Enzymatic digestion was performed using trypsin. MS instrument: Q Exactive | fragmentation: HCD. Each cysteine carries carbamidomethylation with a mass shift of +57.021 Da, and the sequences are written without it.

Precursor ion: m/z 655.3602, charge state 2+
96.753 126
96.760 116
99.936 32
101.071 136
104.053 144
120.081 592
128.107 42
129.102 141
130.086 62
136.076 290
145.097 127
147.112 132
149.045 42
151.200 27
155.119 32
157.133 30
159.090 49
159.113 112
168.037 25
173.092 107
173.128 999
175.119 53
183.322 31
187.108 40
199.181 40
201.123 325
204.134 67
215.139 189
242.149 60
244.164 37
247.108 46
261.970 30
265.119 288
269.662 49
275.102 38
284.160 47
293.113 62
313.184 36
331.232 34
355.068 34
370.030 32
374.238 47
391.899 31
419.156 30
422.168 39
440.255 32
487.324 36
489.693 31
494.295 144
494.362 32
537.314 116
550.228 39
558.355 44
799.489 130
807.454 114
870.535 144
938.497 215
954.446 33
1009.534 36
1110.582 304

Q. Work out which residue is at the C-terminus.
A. The residue is lysine (K).

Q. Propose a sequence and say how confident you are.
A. EYFAGLAALGIGK (very strong)

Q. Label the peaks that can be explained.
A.
- immonium F, 120.081
- y1-H2O, 129.102
- y1-NH3, 130.086
- immonium Y, 136.076
- y1, 147.112
- y2-NH3, 187.108
- y2, 204.134
- internal AGL, 242.149
- a2, 265.119
- b2-H2O, 275.102
- b2, 293.113
- internal AGLA, 313.184
- y4, 374.238
- b3-H2O, 422.168
- y5, 487.324
- b5-H2O, 550.228
- y6, 558.355
- y9, 799.489
- y10, 870.535
Probable co-eluting peptide: TVTAMDVVYALK (2+, m/z 655.86): b2 201.123, y3 331.232, y4 494.295, y7 807.454, y8 938.497, y9 1009.534, y10 1110.582